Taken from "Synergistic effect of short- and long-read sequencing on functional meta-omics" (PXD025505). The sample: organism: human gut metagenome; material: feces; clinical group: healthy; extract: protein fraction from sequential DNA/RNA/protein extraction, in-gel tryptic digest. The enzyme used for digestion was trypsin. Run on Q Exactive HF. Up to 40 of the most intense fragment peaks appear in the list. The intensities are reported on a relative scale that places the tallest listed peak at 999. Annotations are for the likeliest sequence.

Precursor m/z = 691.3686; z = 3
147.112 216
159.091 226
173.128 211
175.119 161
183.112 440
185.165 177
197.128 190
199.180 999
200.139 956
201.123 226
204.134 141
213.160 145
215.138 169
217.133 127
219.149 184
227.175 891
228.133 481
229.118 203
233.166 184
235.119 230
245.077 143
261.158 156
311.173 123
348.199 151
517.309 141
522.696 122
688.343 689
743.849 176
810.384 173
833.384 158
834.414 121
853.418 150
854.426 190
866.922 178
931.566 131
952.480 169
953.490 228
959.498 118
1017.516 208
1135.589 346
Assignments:
147.11 → y1
1017.52 → y9
688.34 → y12++
810.38 → y14++
866.92 → y15++
227.18 → b2
199.18 → a2
Likeliest peptide: LLLLDEPFNALDKEGQEK (45%); or LILLDEPFNALDKEGQEK (45%)
Neutral mass: 2071.084 Da